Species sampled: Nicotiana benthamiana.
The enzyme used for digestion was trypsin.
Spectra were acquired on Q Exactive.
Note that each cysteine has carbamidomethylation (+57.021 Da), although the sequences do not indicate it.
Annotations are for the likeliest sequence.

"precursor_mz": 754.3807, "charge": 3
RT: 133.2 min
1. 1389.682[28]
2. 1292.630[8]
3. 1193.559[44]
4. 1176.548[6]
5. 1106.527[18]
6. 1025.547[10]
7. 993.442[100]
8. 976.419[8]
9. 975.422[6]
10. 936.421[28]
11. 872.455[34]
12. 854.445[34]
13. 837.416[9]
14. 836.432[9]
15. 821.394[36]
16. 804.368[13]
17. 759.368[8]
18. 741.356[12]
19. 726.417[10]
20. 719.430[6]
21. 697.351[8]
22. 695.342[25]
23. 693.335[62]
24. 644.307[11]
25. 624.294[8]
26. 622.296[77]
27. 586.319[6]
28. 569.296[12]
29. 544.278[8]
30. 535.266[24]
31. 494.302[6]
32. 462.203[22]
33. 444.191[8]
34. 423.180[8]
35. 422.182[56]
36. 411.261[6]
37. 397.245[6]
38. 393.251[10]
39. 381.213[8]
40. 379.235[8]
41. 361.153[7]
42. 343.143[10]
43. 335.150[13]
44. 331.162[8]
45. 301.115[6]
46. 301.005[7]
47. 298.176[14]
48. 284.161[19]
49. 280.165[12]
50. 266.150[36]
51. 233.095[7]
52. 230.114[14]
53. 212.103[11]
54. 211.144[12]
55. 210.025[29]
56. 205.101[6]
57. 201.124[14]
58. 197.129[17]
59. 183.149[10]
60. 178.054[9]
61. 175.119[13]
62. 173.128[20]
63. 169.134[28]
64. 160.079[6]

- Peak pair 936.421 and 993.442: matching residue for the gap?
  Gap of 57.021 observed, consistent with residue mass 57.021 for glycine (G).

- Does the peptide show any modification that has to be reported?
  Nope.

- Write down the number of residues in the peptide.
  Number of residues: 21.

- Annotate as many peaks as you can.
  y1 +R = 175.119, y2 +C = 335.150, y3 +S = 422.182, y4 +I = 535.266, y5 +S = 622.296, y6 +A = 693.335, y7 +Q = 821.394, y8 +D = 936.421, y9 +G = 993.442, y10 +L = 1106.527, y11 +S = 1193.559, y12 +V = 1292.630, y13 +P = 1389.682, y13^2 = 695.342, b2 +MT = 233.095, b3 +Q = 361.153, b4 +T = 462.203, b7 +PLS = 759.368, b8 +L = 872.455, y7-NH3 = 804.368, y9-NH3 = 976.419, b3-H2O = 343.143, b4-H2O = 444.191, b7-H2O = 741.356, b8-H2O = 854.445, a2 = 205.101, int PV-CO = 169.134, int LS-CO = 173.128, int PL-CO = 183.149, int PV = 197.129, int LS = 201.124, int PL = 211.144, int TQ-H2O = 212.103, int TQ = 230.114, int PVS-H2O = 266.150, int PLS-H2O = 280.165, int PVS = 284.161, int PLS = 298.176, int GDQ = 301.115, int TQT = 331.162, int SLPV = 397.245, int PLSL = 411.261, int PVSLGD = 569.296

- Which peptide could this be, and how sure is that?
  MTQTPLSLPVSLGDQASISCR
How sure: 0.99